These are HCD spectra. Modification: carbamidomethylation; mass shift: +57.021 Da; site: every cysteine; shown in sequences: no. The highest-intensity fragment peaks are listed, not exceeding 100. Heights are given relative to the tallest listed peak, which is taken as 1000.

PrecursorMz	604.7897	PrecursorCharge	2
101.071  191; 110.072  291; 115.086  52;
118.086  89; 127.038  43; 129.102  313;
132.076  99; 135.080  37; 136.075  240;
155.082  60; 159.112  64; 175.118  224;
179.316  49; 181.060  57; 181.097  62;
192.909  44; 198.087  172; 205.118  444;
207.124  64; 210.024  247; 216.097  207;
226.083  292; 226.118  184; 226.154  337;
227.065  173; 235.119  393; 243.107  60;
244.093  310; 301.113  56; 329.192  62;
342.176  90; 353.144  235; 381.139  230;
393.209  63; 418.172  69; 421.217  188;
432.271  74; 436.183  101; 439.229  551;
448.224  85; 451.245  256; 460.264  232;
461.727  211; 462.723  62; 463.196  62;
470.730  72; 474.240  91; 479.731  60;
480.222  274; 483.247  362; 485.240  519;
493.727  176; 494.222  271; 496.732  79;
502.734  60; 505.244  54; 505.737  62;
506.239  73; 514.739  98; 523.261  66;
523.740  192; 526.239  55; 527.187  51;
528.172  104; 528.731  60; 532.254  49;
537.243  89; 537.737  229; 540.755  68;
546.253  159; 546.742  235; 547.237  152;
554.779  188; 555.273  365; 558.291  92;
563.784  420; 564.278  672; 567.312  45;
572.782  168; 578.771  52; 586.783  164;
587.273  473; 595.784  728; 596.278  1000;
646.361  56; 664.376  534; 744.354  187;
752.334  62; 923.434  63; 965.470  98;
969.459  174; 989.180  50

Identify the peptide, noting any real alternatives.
{"QDGPM[Oxidation]PKPHSV": "near certain"}

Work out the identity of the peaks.
a1: 101.071
Imm-H: 110.072
y1: 118.086
int. GP: 155.082
y2: 205.118
int. PH-CO: 207.124
a2: 216.097
b2-H2O: 226.083
int. PK: 226.154
b2-NH3: 227.065
int. PH: 235.119
b2: 244.093
b3: 301.113
y3: 342.176
b4-NH3: 381.139
y4-H2O: 421.217
y4: 439.229
y9-CH4SO²⁺: 451.245
int. PKPH: 460.264
y9-H2O²⁺: 474.240
y9²⁺: 483.247
b9-H2O²⁺: 493.727
b9-NH3²⁺: 494.222
b9²⁺: 502.734
b5-H2O: 527.187
b5-NH3: 528.172
y10-NH3²⁺: 532.254
b10-H2O²⁺: 537.243
b10-NH3²⁺: 537.737
y10²⁺: 540.755
b10²⁺: 546.253
precursor-H2O²⁺: 595.784
precursor-NH3²⁺: 596.278
y6-H2O: 646.361
y6: 664.376
b7-H2O: 752.334

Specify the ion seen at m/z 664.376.
Peak m/z 664.376 -> y6: the last 6 residues (PKPHSV), charge 1+.